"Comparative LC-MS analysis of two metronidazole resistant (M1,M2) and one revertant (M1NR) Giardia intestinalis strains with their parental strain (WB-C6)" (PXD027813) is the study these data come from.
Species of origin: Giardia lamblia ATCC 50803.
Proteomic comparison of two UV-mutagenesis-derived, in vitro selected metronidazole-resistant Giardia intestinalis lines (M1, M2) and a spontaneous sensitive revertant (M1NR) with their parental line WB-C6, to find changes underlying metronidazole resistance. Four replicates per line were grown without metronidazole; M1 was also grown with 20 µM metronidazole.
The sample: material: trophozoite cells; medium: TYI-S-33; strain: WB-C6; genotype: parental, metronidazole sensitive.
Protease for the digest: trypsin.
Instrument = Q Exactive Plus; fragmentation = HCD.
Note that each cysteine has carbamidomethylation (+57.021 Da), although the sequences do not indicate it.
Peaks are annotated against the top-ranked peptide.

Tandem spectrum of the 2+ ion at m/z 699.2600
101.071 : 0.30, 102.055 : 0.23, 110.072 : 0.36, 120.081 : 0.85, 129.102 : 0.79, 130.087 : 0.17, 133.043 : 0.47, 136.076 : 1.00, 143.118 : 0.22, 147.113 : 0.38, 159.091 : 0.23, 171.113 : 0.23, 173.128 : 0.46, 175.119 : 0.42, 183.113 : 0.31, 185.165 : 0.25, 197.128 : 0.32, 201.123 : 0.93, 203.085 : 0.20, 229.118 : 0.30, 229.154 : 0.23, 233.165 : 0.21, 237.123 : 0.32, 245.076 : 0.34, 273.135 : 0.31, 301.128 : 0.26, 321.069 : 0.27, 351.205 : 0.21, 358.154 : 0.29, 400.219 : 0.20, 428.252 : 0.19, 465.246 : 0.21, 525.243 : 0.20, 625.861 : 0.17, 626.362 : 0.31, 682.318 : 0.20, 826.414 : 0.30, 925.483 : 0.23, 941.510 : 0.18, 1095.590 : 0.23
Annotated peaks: 102.055 = immonium E, 133.043 = immonium C(cam)
First choice: GDDELALCCCNA (0.60); anything else (0.40)